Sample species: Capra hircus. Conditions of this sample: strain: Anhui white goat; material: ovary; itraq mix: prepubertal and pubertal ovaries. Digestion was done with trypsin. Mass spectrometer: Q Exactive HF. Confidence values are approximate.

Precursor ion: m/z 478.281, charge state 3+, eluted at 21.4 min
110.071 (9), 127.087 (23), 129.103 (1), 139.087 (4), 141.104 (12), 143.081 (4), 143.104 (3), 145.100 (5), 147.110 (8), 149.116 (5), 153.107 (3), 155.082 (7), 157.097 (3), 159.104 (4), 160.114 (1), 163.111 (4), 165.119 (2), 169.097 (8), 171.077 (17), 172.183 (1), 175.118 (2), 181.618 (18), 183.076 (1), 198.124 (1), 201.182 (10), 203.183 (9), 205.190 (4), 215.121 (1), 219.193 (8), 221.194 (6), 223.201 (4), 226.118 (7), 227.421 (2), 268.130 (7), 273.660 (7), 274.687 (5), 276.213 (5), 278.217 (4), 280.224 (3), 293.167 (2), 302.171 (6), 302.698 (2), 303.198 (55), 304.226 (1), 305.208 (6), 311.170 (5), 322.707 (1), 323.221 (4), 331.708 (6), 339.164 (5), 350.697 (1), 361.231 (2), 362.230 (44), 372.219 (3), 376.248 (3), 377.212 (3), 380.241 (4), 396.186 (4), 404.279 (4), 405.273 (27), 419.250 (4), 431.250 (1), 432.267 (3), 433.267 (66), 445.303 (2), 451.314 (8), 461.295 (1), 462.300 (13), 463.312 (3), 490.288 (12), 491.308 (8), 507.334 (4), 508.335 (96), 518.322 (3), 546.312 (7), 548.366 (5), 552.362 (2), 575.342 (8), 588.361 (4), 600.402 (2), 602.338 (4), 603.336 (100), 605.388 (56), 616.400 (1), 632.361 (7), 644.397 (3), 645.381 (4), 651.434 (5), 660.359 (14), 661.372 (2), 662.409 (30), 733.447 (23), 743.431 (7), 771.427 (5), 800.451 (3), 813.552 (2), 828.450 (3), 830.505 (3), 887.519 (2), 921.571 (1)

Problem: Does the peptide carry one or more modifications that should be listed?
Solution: Yes, list an iTRAQ 8-plex tag on the N-terminus and an iTRAQ 8-plex tag on K8.

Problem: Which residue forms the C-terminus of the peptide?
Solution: Lysine [K].

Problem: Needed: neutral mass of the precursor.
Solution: 1431.821 Da, from (m/z − 1.00728) × 3.

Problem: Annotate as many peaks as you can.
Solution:
| m/z | ion |
|---|---|
| 451.314 | y1 +K[iTRAQ8plex] |
| 548.366 | y2 +P |
| 274.687 | y2²⁺ |
| 662.409 | y3 +N |
| 331.708 | y3²⁺ |
| 733.447 | y4 +A |
| 830.505 | y5 +P |
| 419.250 | b1 +[iTRAQ8plex]-N |
| 603.336 | b3 +PS |
| 771.427 | b5 +PA |
| 644.397 | y3-H2O |
| 645.381 | y3-NH3 |
| 575.342 | a3 |
| 743.431 | a5 |
| 305.208 | tag ion |

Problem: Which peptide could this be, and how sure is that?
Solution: [iTRAQ8plex]-NPSPANPK[iTRAQ8plex]
Confidence: confident, 99%

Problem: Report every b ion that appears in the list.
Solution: b1, b3 and b5.

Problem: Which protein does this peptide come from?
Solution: DNA excision repair protein ERCC-6-like (ERCC6L, A0A452E1Z0), residues 888 to 895.